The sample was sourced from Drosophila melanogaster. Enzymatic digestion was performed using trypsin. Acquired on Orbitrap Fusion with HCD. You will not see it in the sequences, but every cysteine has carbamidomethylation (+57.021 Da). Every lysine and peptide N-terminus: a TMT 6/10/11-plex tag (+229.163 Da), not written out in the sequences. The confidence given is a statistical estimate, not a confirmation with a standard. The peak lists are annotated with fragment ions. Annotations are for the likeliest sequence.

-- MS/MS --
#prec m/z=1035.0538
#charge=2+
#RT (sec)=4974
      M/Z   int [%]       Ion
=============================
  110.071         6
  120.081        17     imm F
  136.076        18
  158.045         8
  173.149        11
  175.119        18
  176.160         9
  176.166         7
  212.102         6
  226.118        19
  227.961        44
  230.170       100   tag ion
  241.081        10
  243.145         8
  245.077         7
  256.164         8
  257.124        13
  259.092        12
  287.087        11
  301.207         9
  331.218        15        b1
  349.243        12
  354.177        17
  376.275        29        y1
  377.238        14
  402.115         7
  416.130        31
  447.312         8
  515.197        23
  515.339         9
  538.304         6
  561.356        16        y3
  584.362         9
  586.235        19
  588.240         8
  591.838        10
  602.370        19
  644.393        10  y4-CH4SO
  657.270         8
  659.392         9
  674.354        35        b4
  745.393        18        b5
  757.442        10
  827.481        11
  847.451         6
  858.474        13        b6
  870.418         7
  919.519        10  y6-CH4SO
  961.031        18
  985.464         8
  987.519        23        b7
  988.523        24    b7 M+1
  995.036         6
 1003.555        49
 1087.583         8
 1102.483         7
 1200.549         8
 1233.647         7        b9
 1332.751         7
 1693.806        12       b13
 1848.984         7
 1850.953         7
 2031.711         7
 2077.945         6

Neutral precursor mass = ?
M = (m/z − 1.00728) × 2 = 2068.093 Da.

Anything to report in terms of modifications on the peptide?
Yes, it bears oxidation on M11.

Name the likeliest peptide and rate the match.
TVEDALEVFQM[Oxidation]GQK [0.99]

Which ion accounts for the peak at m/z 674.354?
Identity of m/z 674.354: b4 - the first 4 residues (TVED), charge 1+.

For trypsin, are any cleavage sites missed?
Missed cleavages: none.

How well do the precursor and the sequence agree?
The deviation from the calculated m/z of 1035.0531 is +0.7 ppm.

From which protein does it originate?
Kinesin-like protein (pav, Q8SXT9), residues 284 to 297.